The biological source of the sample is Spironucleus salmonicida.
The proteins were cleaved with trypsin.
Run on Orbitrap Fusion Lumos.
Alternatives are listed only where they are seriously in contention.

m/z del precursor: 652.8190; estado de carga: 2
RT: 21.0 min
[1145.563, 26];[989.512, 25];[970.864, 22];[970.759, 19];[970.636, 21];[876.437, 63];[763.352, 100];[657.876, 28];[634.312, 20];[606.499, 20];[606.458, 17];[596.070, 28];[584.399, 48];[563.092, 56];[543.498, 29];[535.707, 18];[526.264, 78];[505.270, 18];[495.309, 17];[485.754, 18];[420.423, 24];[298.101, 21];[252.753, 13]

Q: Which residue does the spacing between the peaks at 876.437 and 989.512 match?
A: The separation is 113.075, consistent with leucine or isoleucine (L/I) at residue mass 113.084.

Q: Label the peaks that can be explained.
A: y4 at 505.270 | y5 +E at 634.312 | y6 +E at 763.352 | y7 +L at 876.437 | y8 +L at 989.512 | b3-H2O at 298.101

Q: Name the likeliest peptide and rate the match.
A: EGELLEETTQR
Chance of being right: 0.99
Close rivals: -

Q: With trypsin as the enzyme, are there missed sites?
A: No missed cleavages.

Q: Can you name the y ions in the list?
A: y4, y5, y6, y7 and y8.

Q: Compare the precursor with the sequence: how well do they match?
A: Calculated m/z 652.8201 implies an error of -1.6 ppm.

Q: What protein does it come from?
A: Uncharacterized protein (SS50377_23531, V6M586), residues 489 to 499.